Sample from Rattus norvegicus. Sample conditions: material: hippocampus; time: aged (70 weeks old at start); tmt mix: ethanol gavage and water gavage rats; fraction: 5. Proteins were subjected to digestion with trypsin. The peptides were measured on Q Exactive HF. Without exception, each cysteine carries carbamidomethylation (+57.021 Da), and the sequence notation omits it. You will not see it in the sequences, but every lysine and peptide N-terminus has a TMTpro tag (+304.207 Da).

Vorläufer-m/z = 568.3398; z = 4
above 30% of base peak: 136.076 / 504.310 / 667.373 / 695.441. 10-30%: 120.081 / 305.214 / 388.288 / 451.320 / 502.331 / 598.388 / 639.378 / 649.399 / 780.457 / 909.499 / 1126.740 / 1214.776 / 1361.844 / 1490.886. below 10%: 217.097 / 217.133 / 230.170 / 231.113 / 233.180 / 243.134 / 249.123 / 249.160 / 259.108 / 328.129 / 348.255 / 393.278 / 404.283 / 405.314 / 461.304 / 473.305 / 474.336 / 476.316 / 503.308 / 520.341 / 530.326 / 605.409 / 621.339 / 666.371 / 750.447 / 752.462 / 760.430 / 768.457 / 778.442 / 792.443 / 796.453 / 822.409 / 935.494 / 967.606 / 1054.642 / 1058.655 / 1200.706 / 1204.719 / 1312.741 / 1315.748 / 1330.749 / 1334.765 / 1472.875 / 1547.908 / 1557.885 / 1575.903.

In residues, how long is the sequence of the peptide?
Number of residues: 11.

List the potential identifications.
AQYIEFSKPFK - 99%

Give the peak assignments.
120.081: immonium F | 136.076: immonium Y | 243.134: int(IE) | 305.214: intact tag | 348.255: a1+ | 451.320: y1+ | 476.316: a2+ | 502.331: int(SK-H2O) | 504.310: b2+ | 520.341: int(SK) | 598.388: y2+ | 639.378: a3+ | 667.373: b3+ | 695.441: y3+ | 752.462: a4+ | 780.457: b4+ | 796.453: int(EFSK) | 909.499: b5+ | 1214.776: y5+ | 1361.844: y6+ | 1472.875: y7-H2O+ | 1490.886: y7+ | 1547.908: a8+ | 1557.885: b8-H2O+ | 1575.903: b8+

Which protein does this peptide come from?
Glutamate receptor ionotropic, NMDA 1 (Grin1, P35439), residues 524 to 534.